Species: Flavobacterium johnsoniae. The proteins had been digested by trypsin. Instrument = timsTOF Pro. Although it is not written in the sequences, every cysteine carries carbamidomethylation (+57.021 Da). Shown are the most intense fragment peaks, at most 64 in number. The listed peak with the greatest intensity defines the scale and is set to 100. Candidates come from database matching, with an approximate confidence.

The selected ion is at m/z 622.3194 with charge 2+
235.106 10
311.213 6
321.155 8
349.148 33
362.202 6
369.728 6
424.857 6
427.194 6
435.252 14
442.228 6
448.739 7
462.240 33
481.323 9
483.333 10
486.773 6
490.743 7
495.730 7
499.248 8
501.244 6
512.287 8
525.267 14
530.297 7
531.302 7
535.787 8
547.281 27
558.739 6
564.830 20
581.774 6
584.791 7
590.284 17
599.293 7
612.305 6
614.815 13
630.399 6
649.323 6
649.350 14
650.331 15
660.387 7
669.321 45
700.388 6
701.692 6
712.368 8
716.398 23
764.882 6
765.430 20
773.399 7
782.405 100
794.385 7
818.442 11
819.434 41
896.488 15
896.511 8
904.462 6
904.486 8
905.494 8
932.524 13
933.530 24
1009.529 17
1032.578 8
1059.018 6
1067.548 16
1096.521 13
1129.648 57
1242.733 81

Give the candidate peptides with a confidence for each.
1. SFNIIGSYGTGK [0.99]

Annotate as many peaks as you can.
[(235.106, "b2"), (321.155, "a3"), (349.148, "b3"), (362.202, "y4"), (462.240, "b4"), (525.267, "y5"), (612.305, "y6"), (669.321, "y7"), (782.405, "y8"), (1009.529, "y10")]

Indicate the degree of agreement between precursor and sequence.
Calculation gives m/z 622.3195, hence an error of -0.2 ppm.